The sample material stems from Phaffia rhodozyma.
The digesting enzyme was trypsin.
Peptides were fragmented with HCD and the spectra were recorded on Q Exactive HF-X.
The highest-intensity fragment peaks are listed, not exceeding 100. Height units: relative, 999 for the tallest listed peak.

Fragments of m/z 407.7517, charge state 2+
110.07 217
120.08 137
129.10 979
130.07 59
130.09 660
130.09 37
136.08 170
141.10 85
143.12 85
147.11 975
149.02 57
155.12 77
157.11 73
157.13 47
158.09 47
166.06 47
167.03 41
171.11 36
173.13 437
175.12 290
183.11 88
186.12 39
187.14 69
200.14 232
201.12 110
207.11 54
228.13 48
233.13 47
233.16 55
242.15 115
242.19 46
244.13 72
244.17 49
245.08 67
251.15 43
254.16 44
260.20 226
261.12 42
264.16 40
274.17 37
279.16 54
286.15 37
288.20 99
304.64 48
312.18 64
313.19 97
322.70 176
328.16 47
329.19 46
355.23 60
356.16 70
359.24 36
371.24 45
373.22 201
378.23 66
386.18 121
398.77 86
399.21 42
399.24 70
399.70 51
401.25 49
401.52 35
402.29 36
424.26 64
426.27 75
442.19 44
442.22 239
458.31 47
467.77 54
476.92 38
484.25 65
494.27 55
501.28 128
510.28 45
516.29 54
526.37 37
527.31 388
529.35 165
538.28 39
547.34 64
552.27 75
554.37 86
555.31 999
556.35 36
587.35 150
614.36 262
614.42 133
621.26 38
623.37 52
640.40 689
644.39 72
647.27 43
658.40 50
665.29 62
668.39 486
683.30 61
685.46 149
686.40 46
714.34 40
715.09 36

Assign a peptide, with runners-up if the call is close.
1) RPMGLIK, probability 95%

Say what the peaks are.
129.10 y1-H2O; 130.09 y1-NH3; 147.11 y1; 242.19 y2-H2O; 254.16 b2; 260.20 y2; 399.21 internal-PMGL; 399.24 parent-NH3^2; 442.22 b4; 527.31 a5; 538.28 b5-NH3; 555.31 b5; 640.40 a6; 658.40 y6; 668.39 b6

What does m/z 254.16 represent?
At m/z 254.16: b2, corresponding to the first 2 residues (RP), charge 1+.

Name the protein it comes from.
40s ribosomal protein s15 (A0A0F7SH42), residues 78 to 84.

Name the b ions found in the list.
b2, b4, b5 and b6.